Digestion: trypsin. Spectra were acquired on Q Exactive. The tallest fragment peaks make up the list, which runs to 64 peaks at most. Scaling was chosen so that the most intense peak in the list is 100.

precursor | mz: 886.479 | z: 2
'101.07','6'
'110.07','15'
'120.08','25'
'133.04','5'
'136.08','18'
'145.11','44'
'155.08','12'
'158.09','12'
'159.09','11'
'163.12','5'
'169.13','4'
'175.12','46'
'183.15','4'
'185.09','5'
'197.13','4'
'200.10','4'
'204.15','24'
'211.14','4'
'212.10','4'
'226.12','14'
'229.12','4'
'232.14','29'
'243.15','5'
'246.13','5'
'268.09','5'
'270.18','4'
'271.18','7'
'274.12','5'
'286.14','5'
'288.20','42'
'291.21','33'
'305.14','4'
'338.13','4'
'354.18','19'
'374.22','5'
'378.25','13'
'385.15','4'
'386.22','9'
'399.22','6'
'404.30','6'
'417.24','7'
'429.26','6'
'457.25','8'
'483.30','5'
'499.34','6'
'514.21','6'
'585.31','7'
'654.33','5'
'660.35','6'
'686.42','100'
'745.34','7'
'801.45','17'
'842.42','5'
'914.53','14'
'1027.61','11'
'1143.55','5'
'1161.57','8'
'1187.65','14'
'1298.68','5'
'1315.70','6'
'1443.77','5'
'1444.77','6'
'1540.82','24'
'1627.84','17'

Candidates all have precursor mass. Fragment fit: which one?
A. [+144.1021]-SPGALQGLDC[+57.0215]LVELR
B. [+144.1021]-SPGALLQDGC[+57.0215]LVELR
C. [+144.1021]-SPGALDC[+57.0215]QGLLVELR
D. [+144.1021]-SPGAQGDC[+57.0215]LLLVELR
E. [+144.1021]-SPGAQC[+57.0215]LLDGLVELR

Selected: E, [+144.1021]-SPGAQC[+57.0215]LLDGLVELR. Per candidate, the matched b and y ions number 10 for A, 10 for B, 10 for C, 12 for D and 17 for E.

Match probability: 0.99
Labelled peaks: 101.07: immonium Q; 133.04: immonium C(cam); 145.11: intact tag; 155.08: internal-PG; 158.09: y1-NH3; 175.12: y1; 200.10: internal-AQ; 204.15: a1; 226.12: internal-PGA; 229.12: internal-LD; 232.14: b1; 246.13: internal-C[+57.0215]L-CO; 270.18: internal-GLV; 271.18: y2-NH3; 274.12: internal-C[+57.0215]L; 286.14: internal-LDG; 288.20: y2; 354.18: internal-PGAQ; 386.22: b3; 399.22: internal-LLDG; 417.24: y3; 429.26: a4; 457.25: b4; 514.21: internal-PGAQC[+57.0215]; 585.31: b5; 686.42: y6; 745.34: b6; 801.45: y7; 914.53: y8; 1027.61: y9; 1143.55: b10; 1187.65: y10; 1298.68: y11-NH3; 1315.70: y11; 1443.77: y13; 1444.77: y13 isotope; 1540.82: y14